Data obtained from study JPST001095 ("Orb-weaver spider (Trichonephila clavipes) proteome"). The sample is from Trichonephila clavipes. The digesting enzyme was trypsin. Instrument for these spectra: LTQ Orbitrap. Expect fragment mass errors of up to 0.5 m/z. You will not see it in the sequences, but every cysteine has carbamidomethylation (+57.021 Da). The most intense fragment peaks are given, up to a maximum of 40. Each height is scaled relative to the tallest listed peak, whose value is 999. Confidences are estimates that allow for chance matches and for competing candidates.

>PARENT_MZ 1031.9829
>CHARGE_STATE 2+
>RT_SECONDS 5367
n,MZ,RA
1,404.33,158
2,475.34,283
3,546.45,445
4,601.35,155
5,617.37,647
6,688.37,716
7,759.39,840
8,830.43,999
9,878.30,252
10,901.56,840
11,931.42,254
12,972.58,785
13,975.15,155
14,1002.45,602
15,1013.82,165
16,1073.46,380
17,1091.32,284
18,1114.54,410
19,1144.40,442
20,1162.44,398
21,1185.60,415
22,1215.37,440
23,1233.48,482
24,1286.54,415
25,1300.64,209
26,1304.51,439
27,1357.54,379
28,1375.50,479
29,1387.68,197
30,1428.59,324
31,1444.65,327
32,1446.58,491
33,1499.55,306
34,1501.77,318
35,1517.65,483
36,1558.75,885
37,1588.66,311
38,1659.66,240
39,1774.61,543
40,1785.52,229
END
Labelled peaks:
404.33	y(4)
475.34	y(5) +A
617.37	y(7) +AA
688.37	y(8) +A
759.39	y(9) +A
830.43	y(10) +A
901.56	y(11) +A
972.58	y(12) +A
1501.77	y(18)
1558.75	y(19) +G
975.15	y(23) 2+
1091.32	b(13)
1162.44	b(14) +A
1233.48	b(15) +A
1304.51	b(16) +A
1375.50	b(17) +A
1446.58	b(18) +A
1517.65	b(19) +A
1588.66	b(20) +A
1659.66	b(21) +A
1774.61	b(22) +D
1073.46	b(13)-H2O
1286.54	b(16)-H2O
1428.59	b(18)-H2O
546.45	y(6) or b(13) 2+
Top hit: GGYGGLGRGGDSGAAAAAAAADGGR - 99%
Modifications: none; Elemental formula: C82H131N31O32; Error: -3.1 ppm; Bond coverage: 13 of 24; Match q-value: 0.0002; From protein: Major ampullate spidroin 3B variant 3 (MaSp3B3, A0A8X6WIM3); Neutral mass: 2061.951 Da; Order taken from the database: Y3-L6, R8-G13, G23-R25